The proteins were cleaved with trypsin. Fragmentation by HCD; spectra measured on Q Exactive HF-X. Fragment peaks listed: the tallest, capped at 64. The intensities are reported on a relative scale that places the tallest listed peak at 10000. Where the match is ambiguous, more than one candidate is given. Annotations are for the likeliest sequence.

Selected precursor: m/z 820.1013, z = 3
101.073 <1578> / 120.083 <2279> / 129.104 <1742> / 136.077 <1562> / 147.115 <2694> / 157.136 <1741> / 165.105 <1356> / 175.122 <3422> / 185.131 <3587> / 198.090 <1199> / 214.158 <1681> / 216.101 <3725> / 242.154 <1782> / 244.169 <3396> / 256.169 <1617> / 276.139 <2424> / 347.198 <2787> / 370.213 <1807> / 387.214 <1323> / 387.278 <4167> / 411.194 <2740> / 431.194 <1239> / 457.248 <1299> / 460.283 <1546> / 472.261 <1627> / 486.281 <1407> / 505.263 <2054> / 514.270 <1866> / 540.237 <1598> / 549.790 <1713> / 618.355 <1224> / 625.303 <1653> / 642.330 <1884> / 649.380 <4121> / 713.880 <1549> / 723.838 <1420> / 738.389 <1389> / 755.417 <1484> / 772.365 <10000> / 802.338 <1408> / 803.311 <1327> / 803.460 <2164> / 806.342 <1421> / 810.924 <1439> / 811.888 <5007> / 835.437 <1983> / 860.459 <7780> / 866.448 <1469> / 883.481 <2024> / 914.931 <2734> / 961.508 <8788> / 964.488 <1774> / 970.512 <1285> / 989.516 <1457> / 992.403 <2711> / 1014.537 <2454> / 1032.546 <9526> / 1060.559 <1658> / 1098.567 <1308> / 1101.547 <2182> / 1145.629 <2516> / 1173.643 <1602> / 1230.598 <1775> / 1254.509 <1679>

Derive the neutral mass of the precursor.
A neutral mass of 2457.282 Da follows from (m/z − 1.00728) × 3.

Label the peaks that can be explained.
101.073 [imm(Q)]; 129.104 [y1-H2O]; 147.115 [y1]; 157.136 [a2]; 185.131 [b2]; 198.090 [internal SGA-H2O]; 216.101 [internal SGA]; 256.169 [b3]; 347.198 [y3]; 370.213 [b4]; 457.248 [b5]; 460.283 [y4]; 514.270 [b6]; 625.303 [b7-NH3]; 642.330 [b7]; 738.389 [b8-NH3]; 755.417 [b8]; 860.459 [y8]; 866.448 [b9-NH3]; 883.481 [b9]; 961.508 [y9]; 970.512 [b10]; 1014.537 [y10-H2O]; 1032.546 [y10]; 1098.567 [b12]; 1145.629 [y11]

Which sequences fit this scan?
- LAANSGQLQSGASQLATGTNQLAEK (confident)

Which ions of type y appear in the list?
y1, y3, y4, y8, y9, y10 and y11.

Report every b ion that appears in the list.
b2, b3, b4, b5, b6, b7, b8, b9, b10 and b12.

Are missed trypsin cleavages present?
Missed cleavages: none.